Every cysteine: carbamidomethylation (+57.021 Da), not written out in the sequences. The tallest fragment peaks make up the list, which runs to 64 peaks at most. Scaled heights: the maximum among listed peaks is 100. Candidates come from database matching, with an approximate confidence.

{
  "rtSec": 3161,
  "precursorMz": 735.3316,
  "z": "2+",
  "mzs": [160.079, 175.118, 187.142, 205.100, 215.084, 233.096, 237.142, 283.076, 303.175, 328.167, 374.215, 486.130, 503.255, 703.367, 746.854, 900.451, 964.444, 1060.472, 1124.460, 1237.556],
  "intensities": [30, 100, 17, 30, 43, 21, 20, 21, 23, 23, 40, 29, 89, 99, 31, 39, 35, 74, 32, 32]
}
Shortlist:
  MTLCNM(ox)SIEAGAR: 99%
Chemical formula: C57H100N18O21S3
Matched intensity: 78%
Bonds covered: 7 of 12
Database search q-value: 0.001
Fragment ions:
175.118: y(1)
205.100: a(2)
215.084: b(2)-H2O
233.096: b(2)
303.175: y(3)
328.167: b(3)-H2O
374.215: y(4)
503.255: y(5)
703.367: y(7)
900.451: y(9)-CH4SO
964.444: y(9)
1060.472: y(10)-CH4SO
1237.556: y(11)

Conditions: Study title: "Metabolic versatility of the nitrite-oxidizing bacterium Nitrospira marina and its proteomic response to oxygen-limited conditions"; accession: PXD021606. The material is from Nitrospira marina Nb-295. Conditions of this sample: strain: Nb-295; material: cells. Enzyme used for proteolysis: trypsin. For these measurements the instrument was Q Exactive.